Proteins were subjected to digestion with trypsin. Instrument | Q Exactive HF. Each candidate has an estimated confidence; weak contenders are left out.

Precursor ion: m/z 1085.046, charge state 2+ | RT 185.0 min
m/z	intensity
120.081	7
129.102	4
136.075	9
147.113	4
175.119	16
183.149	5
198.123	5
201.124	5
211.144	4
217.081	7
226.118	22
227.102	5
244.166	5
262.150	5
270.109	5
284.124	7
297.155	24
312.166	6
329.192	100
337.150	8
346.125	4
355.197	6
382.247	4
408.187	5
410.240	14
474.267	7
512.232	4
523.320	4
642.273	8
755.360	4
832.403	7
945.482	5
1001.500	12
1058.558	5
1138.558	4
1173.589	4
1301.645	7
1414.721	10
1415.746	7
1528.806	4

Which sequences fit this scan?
{"SEEPQAIIQDILSGLMDPGR": "99%"}

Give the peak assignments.
175.119 = y1 | 329.192 = y3 | 832.403 = y8 | 945.482 = y9 | 1058.558 = y10 | 1173.589 = y11 | 1301.645 = y12 | 1414.721 = y13 | 217.081 = b2 | 346.125 = b3 | 642.273 = b6 | 755.360 = b7 | 312.166 = y3-NH3 | 198.123 = internal-PQ-CO | 201.124 = internal-LS | 226.118 = internal-PQ | 227.102 = internal-EP | 270.109 = internal-DPG | 297.155 = internal-PQA | 410.240 = internal-PQAI | 523.320 = internal-PQAII

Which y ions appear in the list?
y1, y3, y8, y9, y10, y11, y12 and y13.

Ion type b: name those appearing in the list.
b2, b3, b6 and b7.

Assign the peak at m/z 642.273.
It is b6 at m/z 642.273: the first 6 residues (SEEPQA), charge 1+.

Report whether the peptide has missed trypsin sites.
None present.